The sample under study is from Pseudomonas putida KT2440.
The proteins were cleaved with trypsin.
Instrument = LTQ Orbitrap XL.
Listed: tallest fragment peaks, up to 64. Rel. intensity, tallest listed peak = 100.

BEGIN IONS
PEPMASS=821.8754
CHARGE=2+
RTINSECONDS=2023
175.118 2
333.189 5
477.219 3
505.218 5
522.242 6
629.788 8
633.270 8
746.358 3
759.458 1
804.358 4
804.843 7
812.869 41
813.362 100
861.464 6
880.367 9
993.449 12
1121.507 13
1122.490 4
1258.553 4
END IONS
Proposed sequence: QGQAHQISSEEDASR
Assignment confidence: high
Elemental formula: C64H103N23O28
Mass error: +1.2 ppm
Bond coverage: 6 of 14
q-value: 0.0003
Source protein: ATP-binding protein (PP_3988, Q88FU4)
Location: 115-129
Taxon: Pseudomonas putida
Precursor neutral mass: 1641.736 Da
Marked peaks: {"175.118": "y1", "333.189": "y3", "505.218": "b5-17", "522.242": "b5", "629.788": "y11^2", "633.270": "b6-17", "746.358": "b7-17", "812.869": "precursor-18^2", "813.362": "precursor-17^2", "880.367": "y8", "993.449": "y9", "1121.507": "y10"}